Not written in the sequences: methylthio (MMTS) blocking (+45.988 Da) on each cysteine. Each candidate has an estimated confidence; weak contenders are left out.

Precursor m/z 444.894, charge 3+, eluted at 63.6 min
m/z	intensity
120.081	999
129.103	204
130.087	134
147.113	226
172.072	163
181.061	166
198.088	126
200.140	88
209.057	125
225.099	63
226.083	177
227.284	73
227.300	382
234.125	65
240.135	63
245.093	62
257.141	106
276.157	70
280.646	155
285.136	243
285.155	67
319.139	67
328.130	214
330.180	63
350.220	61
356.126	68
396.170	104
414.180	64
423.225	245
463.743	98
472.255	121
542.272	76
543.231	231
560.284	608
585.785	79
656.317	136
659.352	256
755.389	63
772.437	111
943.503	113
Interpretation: QNFGNLVHFEK [0.99]
PTMs: none | Elemental formula: C61H89N17O17 | Explained intensity: 77% | Bonds covered: 7 of 10 | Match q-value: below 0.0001 | Measured neutral mass: 1331.660 Da
What each peak is:
- 120.081: imm. F
- 129.103: y1-H2O
- 130.087: y1-NH3
- 147.113: y1
- 172.072: internal GN
- 225.099: b2-H2O
- 226.083: b2-NH3
- 257.141: internal HF-CO
- 276.157: y2
- 280.646: y4²⁺
- 285.136: internal HF
- 285.155: internal GNL
- 319.139: internal NFG
- 330.180: y5²⁺
- 350.220: internal LVH
- 396.170: internal HFE-H2O
- 414.180: internal HFE
- 423.225: y3
- 463.743: y8-NH3²⁺
- 472.255: y8²⁺
- 542.272: y4-H2O
- 543.231: b5-H2O
- 560.284: y4
- 656.317: b6-H2O
- 659.352: y5
- 755.389: b7-H2O
- 772.437: y6
- 943.503: y8

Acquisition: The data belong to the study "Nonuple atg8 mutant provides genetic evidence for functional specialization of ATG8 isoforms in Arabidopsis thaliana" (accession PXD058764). The sample comes from Arabidopsis thaliana. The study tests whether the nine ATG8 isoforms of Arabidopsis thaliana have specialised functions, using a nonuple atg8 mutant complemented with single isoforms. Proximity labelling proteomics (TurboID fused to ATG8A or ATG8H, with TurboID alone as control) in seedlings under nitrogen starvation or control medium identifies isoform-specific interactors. The digesting enzyme was trypsin. Peptides were fragmented with HCD and the spectra were recorded on Orbitrap Exploris 480.